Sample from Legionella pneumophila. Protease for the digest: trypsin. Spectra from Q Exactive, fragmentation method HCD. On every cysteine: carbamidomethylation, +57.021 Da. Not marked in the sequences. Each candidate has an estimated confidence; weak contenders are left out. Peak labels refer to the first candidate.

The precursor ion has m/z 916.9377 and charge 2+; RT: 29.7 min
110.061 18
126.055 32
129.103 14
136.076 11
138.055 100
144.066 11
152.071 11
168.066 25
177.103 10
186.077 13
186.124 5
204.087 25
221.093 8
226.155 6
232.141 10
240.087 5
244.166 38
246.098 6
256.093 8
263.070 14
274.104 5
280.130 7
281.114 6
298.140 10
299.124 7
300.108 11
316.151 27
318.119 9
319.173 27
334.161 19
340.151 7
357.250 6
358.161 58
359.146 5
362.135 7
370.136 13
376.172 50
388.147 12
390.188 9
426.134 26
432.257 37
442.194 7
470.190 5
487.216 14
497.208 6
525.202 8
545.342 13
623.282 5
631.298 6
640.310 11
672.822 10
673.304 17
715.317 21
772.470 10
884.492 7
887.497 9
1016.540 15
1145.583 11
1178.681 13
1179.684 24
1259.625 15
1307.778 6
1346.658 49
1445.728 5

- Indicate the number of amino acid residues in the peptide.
  Residue count: 17.

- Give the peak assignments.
  232.141 -> y2+; 319.173 -> y3+; 432.257 -> y4+; 545.342 -> y5+; 772.470 -> y7+; 887.497 -> y8+; 1016.540 -> y9+; 1145.583 -> y10+; 1259.625 -> y11+; 1346.658 -> y12+; 1445.728 -> y13+; 274.104 -> b3+; 388.147 -> b4+; 487.216 -> b5+; 256.093 -> b3-H2O+; 370.136 -> b4-H2O+; 470.190 -> b5-NH3+

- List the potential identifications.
  N(+0.98)GTNVSNEEDNLILSGR [probable, 95%]

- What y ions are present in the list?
  y2, y3, y4, y5, y7, y8, y9, y10, y11, y12 and y13.

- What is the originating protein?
  Protein HflK (hflK, A0A378K252), residues 352 to 368.

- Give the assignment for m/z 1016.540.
  The peak at m/z 1016.540 is assigned to y9+, which represents the last 9 residues (EDNLILSGR), charge 1+.

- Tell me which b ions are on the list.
  b3, b4 and b5.